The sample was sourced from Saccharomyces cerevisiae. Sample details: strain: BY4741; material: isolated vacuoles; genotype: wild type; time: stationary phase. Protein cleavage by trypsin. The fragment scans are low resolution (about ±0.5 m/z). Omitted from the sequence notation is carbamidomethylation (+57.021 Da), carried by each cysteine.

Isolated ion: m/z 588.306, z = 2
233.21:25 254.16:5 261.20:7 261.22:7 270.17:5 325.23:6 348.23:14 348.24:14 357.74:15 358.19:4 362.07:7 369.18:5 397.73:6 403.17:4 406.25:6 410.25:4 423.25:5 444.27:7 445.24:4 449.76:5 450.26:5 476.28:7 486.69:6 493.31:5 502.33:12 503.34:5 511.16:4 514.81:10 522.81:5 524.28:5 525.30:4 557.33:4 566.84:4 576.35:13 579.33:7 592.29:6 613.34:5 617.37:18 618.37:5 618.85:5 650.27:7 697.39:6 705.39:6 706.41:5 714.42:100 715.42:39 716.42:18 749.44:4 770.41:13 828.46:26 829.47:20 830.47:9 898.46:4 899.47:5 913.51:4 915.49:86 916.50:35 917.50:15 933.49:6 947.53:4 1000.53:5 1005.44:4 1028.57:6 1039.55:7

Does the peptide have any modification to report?
No, none to report.

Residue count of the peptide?
Residues: 10.

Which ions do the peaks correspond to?
233.21: a2, 261.20: b2, 348.23: b3, 357.74: y6++, 444.27: b4-H2O, 502.33: y4, 503.34: y4 13C, 514.81: y9++, 617.37: y5, 618.37: y5 13C, 697.39: y6-NH3, 714.42: y6, 715.42: y6 13C, 770.41: b7-NH3, 828.46: y7, 898.46: y8-NH3, 915.49: y8, 916.50: y8 13C, 1028.57: y9

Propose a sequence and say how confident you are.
{"FISNPDLVDR": "secure"}

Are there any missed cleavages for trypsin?
No missed cleavages.